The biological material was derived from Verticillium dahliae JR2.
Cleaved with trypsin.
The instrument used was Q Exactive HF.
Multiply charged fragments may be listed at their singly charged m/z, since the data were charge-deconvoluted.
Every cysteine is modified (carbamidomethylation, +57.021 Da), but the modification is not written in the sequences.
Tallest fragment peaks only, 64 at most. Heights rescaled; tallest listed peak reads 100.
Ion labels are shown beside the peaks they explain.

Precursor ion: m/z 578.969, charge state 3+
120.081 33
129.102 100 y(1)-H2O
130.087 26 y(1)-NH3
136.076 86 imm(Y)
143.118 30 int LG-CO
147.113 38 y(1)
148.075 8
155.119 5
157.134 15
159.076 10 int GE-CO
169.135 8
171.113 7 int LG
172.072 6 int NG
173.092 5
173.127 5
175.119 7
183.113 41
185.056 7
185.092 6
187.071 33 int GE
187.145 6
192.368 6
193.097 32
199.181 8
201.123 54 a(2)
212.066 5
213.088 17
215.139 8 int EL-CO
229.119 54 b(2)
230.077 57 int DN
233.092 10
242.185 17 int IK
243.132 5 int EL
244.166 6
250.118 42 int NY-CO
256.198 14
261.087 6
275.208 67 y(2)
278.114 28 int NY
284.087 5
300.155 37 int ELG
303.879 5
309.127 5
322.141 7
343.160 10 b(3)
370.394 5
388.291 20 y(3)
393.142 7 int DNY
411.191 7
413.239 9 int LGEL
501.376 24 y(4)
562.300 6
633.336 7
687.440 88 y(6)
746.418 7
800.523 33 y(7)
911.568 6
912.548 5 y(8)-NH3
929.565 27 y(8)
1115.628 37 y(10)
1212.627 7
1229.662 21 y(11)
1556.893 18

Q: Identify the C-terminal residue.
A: Lysine, symbol K.

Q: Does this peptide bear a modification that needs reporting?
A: No, there is none to report.

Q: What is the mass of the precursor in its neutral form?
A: The expression (m/z − 1.00728) × 3 evaluates to 1733.885 Da.

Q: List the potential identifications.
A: IDNYNGEELGELIKK 0.99